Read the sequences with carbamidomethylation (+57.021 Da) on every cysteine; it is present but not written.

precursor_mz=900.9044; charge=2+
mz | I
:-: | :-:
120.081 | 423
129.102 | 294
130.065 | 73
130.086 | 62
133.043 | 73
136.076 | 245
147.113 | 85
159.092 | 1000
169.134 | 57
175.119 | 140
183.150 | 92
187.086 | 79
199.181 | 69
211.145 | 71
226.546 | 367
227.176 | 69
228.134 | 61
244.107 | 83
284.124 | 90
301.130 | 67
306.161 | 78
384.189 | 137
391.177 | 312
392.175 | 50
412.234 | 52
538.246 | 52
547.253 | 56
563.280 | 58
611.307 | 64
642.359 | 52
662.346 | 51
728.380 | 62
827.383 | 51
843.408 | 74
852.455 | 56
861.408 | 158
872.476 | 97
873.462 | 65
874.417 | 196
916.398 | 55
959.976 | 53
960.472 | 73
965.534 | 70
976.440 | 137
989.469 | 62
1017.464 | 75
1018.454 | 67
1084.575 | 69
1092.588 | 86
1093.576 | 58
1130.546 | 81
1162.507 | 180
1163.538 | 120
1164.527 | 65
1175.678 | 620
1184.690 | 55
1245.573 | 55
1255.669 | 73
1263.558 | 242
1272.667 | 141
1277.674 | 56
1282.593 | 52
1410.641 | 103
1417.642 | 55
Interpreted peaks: Imm-W (159.092), Imm-F (120.081), b3 (391.177), Imm-Y (136.076), y10 (1263.558), y9 (1162.507), y7 (861.408), y3 (384.189), y8 (976.440), y11 (1410.641), int. GW (244.107), b2-H2O (187.086), y7-H2O (843.408), int. YH (301.130), y4 (547.253), y10-H2O (1245.573), b11 (1417.642), b4 (538.246), y13 2+ (827.383)
Peptide call: FGWFTWDGKEYHLD (firm, 99%)
PTMs: none | Molecular formula: C88H109N19O23 | Error: -0.1 ppm | Bond coverage: 8 of 13 | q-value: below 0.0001 | Species: Fervidobacterium pennivorans | Neutral mass: 1799.794 Da | Residues whose order the peaks leave open: G2-W3, G8-E10, H12-D14

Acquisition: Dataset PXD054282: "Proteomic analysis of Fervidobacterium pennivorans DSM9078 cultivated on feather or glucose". Sample organism: Fervidobacterium pennivorans DSM 9078. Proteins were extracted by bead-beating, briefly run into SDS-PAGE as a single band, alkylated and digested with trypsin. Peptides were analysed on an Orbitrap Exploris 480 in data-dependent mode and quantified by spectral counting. Conditions of this sample: strain: DSM 9078; genome: CP003260. Digestion enzyme: trypsin. The measurements were made on Orbitrap Exploris 480.